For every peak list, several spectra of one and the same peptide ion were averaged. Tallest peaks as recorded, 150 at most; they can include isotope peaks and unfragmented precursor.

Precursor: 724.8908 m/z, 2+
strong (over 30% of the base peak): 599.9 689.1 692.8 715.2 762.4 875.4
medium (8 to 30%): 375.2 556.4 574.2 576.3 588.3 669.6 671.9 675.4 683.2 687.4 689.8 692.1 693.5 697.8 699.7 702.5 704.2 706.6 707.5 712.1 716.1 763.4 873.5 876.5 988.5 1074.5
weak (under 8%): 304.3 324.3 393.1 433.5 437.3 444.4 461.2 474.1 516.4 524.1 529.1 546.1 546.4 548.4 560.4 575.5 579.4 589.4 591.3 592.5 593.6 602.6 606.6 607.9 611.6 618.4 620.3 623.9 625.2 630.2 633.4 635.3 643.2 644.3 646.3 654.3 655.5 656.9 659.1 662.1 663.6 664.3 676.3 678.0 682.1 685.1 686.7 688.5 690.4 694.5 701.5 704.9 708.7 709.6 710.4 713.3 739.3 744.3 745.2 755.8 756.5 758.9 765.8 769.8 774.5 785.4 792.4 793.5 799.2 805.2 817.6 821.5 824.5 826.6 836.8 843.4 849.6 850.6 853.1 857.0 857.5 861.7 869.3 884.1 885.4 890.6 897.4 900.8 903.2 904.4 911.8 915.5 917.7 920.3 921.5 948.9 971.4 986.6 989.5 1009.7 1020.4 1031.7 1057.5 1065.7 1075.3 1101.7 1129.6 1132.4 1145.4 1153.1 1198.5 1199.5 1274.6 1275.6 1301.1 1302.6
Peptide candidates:
- YSPLIISSNVAER, very strong
Bond coverage: 9 of 12; Protein match: NADPH-dependent diflavin oxidoreductase 1 (tah18, O94613); Location: 265-277
Explained peaks: y3 at 375.2 | b4 at 461.2 | a5 at 546.4 | b5-18 at 556.4 | b5 at 574.2 | y5 at 588.3 | y5+i at 589.4 | y11(2+) at 599.9 | y6 at 675.4 | y6+i at 676.3 | b6 at 687.4 | b6+i at 688.5 | b7-18 at 756.5 | y7 at 762.4 | y7+i at 763.4 | b7 at 774.5 | y8 at 875.4 | y8+i at 876.5 | y9 at 988.5 | y9+i at 989.5 | b10-17 at 1057.5 | b10 at 1074.5 | b10+i at 1075.3 | y10 at 1101.7 | b12 at 1274.6 | b12+i at 1275.6

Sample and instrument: The material is from Schizosaccharomyces pombe. The peptide ions were fragmented by CID. MS2 resolution: low (0.5 m/z tolerance).